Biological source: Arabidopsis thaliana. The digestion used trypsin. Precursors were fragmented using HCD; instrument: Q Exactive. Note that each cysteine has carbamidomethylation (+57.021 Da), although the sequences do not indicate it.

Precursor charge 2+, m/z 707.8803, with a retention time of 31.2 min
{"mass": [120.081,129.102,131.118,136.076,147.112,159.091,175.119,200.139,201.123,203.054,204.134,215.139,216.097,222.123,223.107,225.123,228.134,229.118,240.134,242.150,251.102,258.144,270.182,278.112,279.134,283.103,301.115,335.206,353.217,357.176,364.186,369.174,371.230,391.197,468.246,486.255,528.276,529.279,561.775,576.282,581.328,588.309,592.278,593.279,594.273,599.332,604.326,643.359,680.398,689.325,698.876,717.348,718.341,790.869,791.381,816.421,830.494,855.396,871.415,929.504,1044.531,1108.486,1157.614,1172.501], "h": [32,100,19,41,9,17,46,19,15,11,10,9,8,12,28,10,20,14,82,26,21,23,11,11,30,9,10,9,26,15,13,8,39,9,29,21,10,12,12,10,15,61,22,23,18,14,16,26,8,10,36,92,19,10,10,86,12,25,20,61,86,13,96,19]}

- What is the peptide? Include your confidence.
  EKLDLVEGLQDR 99%

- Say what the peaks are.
  1157.614: y10
717.348: y6
816.421: y7
1044.531: y9
240.134: b2-H2O
929.504: y8
588.309: y5
175.119: y1
371.230: b3
698.876: precursor-H2O^2
468.246: b4-H2O
353.217: b3-H2O
242.150: int LQ
643.359: y11^2
258.144: b2
486.255: b4
357.176: int LQD
201.123: int LD-CO
581.328: b5-H2O
229.118: int LD
680.398: b6-H2O